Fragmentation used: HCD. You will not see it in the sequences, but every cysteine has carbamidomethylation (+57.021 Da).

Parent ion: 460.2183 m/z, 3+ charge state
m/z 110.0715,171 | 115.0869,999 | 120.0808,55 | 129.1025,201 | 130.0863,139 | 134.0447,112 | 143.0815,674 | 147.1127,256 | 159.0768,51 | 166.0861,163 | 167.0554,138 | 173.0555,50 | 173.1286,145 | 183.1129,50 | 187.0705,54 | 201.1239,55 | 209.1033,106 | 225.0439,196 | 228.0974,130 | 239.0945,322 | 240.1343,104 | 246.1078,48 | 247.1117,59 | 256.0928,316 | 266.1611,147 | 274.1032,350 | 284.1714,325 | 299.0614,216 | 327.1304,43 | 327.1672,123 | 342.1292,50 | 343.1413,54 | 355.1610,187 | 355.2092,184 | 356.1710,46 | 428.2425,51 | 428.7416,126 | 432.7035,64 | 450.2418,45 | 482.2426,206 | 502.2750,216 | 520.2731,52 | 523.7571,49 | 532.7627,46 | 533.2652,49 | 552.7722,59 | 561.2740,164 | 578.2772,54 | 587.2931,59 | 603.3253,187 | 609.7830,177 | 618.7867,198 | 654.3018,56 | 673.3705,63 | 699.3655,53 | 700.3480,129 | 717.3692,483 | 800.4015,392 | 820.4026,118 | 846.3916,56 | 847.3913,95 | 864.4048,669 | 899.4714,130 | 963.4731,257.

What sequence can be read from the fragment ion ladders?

Since the precursor at m/z 460.2183 has charge 3+, its neutral mass is 1377.633 Da.

Reading the y ions from the C-terminus, with water plus a proton (19.018) as the start:
y1 147.1127: +128.0949 = K
y2 284.1714: +137.0587 = H
y3 355.2092: +71.0378 = A
y4 502.2750: +147.0658 = F
y5 603.3253: +101.0503 = T
y6 717.3692: +114.0439 = N
y7 864.4048: +147.0356 = M(+15.99)
y8 963.4731: +99.0683 = V
Subtract the last y ion from the whole peptide (MH+): 415.17 = residues left unassigned

These singly charged ions give only part of the sequence: [415.17 Da]VM[+15.9949]NTFAHK.

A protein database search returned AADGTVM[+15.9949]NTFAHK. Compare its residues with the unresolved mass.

415.17 Da is AADGT, whose residues add up to 415.170.
The whole peptide comes to 1377.635 Da, against 1377.633 measured.

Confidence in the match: 99%
Explained peaks: imm. H at 110.07; a2+ at 115.09; imm. F at 120.08; y1-H2O+ at 129.10; y1-NH3+ at 130.09; b2+ at 143.08; y1+ at 147.11; int GT at 159.08; int DG at 173.06; int TV-CO at 173.13; int TV-H2O at 183.11; int AD at 187.07; int TV at 201.12; int AH at 209.10; int VM[+15.9949] at 247.11; int DGT-H2O at 256.09; y2-H2O+ at 266.16; int DGT at 274.10; y2+ at 284.17; y3+ at 355.21; int FAH at 356.17; y7++ at 432.70; y8-CH4SO++ at 450.24; y8++ at 482.24; y4+ at 502.28; y9-H2O++ at 523.76; y9++ at 532.76; y9++ 13C at 533.27; y10++ at 561.27; y5+ at 603.33; y11-H2O++ at 609.78; y11++ at 618.79; y12++ at 654.30; y6-NH3+ at 700.35; y6+ at 717.37; y7-CH4SO+ at 800.40; y7-H2O+ at 846.39; y7+ at 864.40; y8-CH4SO+ at 899.47; y8+ at 963.47